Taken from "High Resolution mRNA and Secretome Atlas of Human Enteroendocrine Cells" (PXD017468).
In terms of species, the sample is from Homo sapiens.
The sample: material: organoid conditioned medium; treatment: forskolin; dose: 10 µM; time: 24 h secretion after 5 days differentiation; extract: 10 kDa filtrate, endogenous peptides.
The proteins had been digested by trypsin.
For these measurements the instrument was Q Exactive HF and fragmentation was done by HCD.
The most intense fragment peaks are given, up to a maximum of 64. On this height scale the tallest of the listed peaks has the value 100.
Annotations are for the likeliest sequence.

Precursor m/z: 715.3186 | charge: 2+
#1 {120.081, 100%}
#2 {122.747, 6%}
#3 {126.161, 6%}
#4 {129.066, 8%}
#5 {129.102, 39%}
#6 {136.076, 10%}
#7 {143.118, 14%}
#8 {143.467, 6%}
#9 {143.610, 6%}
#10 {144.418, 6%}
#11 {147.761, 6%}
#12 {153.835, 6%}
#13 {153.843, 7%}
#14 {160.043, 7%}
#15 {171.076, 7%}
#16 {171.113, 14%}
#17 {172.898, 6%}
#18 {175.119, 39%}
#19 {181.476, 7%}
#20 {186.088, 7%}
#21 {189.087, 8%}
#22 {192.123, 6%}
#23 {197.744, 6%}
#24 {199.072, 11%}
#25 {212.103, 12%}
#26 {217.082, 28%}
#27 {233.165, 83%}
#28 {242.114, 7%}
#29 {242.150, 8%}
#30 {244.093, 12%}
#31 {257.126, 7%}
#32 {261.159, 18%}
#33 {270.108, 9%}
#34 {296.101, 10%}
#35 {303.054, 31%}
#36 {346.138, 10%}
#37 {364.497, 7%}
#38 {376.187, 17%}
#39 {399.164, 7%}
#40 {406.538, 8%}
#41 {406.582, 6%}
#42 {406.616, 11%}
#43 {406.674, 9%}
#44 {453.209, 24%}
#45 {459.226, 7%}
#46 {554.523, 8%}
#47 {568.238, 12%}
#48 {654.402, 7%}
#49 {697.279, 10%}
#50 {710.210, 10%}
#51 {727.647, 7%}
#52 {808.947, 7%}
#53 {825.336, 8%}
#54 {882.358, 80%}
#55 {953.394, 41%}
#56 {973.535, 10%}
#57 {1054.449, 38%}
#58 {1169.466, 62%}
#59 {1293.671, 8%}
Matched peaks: 175.119 y1, 453.209 y3, 568.238 y4, 697.279 y5, 825.336 y6, 882.358 y7, 953.394 y8, 1054.449 y9, 1169.466 y10, 261.159 b2, 376.187 b3, 459.226 b4-H2O, 233.165 a2, 129.066 int. AG, 186.088 int. GQ, 189.087 int. DT-CO, 199.072 int. DT-H2O, 217.082 int. DT, 257.126 int. AGQ, 120.081 immonium F, 136.076 immonium Y
Candidate: LFDTAGQEDYDR
Est. probability: 99%
Lower-ranked matches: none
Mods: none | Chemical formula: C61H88N16O24 | Calculated mass: 1428.6157 Da | Precursor error: +4.8 ppm | Bonds covered: 9 of 11 | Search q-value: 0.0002